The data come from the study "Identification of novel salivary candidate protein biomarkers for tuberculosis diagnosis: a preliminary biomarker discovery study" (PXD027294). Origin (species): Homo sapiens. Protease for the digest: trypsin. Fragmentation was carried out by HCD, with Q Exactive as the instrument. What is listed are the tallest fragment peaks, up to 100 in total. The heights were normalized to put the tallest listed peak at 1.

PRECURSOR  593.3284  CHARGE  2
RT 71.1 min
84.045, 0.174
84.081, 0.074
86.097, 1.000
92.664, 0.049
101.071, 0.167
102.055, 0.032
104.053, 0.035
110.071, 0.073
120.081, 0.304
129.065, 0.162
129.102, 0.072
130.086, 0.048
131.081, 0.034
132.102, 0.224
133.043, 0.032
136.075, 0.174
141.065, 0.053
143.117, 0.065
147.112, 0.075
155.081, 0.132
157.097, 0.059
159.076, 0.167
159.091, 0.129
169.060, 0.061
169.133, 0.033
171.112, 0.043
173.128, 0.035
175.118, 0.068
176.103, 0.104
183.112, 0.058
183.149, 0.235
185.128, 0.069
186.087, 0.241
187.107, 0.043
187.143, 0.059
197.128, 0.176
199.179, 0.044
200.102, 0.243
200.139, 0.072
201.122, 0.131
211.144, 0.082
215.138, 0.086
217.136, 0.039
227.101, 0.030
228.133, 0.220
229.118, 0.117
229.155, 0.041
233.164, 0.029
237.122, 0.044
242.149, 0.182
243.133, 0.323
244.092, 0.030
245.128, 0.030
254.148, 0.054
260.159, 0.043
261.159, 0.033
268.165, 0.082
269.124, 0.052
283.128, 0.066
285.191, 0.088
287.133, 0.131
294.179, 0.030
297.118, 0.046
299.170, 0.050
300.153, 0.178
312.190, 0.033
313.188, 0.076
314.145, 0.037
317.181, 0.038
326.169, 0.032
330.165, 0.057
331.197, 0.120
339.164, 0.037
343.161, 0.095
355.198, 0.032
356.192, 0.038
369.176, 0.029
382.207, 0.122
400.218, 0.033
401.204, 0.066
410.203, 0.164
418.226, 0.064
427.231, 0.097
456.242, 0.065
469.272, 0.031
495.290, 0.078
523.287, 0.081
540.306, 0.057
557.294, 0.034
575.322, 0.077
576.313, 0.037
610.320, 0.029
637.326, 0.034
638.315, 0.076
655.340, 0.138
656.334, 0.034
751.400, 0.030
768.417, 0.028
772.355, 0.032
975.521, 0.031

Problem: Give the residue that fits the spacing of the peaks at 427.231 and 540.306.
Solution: A residue mass of 113.084, that of leucine or isoleucine (L/I), matches the observed gap of 113.075.

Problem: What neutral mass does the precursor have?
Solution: 1184.642 Da. Working: subtract the proton mass 1.00728 from the m/z, then multiply by 2.

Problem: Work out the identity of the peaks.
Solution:
132.102  y1
260.159  y2
317.181  y3
418.226  y4
129.065  b2
200.102  b3
313.188  b4
427.231  b5
540.306  b6
655.340  b7
768.417  b8
242.149  y2-H2O
243.133  y2-NH3
299.170  y3-H2O
300.153  y3-NH3
400.218  y4-H2O
401.204  y4-NH3
410.203  b5-NH3
523.287  b6-NH3
637.326  b7-H2O
638.315  b7-NH3
751.400  b8-NH3
101.071  a2
285.191  a4
269.124  internal-TGQ-H2O
287.133  internal-TGQ
330.165  internal-DIT
343.161  internal-NLD
356.192  internal-GALN
456.242  internal-LNLD
84.045  immonium Q-NH3
86.097  immonium L/I

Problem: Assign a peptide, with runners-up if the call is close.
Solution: AGALNLDITGQL (99%)

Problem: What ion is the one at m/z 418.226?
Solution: Peak at m/z 418.226, assigned y4: the last 4 residues (TGQL), charge 1+.

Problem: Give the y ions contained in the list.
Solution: y1, y2, y3 and y4.